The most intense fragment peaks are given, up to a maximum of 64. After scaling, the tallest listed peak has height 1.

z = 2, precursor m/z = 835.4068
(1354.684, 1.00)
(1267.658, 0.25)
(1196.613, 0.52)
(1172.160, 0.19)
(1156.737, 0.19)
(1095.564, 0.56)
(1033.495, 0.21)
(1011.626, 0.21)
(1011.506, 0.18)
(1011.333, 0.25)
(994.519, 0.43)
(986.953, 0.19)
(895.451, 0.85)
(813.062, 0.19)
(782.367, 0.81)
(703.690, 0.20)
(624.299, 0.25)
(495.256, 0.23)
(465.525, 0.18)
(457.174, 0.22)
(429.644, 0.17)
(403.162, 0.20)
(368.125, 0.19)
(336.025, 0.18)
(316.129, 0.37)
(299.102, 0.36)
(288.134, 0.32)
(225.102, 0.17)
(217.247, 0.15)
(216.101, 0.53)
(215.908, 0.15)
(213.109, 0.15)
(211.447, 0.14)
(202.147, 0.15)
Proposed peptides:
  WESATTVLSAENFSK 99%
Mass error: -0.3 ppm
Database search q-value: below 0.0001
From protein: ER membrane protein complex subunit 10 (CTHT_0013520, G0S1G5)
Location: 131-145
Order not fixed by the main ion series: W1-E2, S9-A10, N12-K15
Ion assignments: a2 288.134, b2 316.129, b3 403.162, y4 495.256, y5 624.299, y7 782.367, y8 895.451, y9 994.519, y10 1095.564, y11 1196.613, y12 1267.658, y13 1354.684

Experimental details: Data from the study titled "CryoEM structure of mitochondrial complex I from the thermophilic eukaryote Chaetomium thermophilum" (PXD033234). Sample source (organism): Thermochaetoides thermophila. Conditions of this sample: material: purified mitochondrial complex I. Digestion enzyme: trypsin. Fragmentation: HCD; instrument: Orbitrap Fusion Lumos.